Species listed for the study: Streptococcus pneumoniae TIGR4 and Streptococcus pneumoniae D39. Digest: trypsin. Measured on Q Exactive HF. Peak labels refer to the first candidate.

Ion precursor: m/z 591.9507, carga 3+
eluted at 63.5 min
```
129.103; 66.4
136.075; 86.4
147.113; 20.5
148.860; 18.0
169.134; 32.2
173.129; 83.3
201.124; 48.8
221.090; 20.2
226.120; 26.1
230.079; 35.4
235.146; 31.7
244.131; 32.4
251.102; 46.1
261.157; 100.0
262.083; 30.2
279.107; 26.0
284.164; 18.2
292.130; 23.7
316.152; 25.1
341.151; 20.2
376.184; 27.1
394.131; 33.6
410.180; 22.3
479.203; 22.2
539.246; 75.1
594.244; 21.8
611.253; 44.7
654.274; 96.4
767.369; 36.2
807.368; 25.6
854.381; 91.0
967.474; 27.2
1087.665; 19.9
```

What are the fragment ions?
147.113  y1
261.157  y2
376.184  y3
539.246  y4
654.274  y5
767.369  y6
854.381  y7
967.474  y8
410.180  b3
611.253  b5
807.368  b7
129.103  y1-H2O
244.131  y2-NH3
235.146  a2
173.129  internal LS-CO
201.124  internal LS
230.079  internal DN
316.152  internal SID
136.075  Y immonium

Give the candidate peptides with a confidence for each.
VYM(ox)NSPVLSIDYDNK
Confidence: very strong, 99%